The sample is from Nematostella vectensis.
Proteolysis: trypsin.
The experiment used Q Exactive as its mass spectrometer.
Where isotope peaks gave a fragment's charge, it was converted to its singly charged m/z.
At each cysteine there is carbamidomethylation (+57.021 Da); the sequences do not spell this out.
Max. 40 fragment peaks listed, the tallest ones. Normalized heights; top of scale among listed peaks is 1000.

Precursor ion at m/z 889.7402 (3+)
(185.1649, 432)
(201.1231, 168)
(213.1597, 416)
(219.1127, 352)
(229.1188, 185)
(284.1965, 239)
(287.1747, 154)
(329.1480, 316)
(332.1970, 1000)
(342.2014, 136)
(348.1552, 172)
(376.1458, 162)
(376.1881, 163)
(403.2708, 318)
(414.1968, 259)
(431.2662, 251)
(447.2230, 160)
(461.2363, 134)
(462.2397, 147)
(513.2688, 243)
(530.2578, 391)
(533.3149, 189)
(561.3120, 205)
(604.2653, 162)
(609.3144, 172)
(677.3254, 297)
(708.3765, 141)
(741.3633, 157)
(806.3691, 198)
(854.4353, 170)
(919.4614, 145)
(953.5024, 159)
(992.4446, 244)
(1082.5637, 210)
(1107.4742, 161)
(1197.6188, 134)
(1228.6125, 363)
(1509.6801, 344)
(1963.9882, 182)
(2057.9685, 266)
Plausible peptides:
- SLLEQCNNLPYDLDWEFPEER | 0.90
Protein match: Protein kinase domain-containing protein (NEMVEDRAFT_v1g94990, A7RVU0)
Position in protein: 11-31
Taxon: Nematostella vectensis
Neutral mass: 2666.199 Da
What each peak is: 530.2578: y4 | 677.3254: y5 | 806.3691: y6 | 992.4446: y7 | 1107.4742: y8 | 201.1231: b2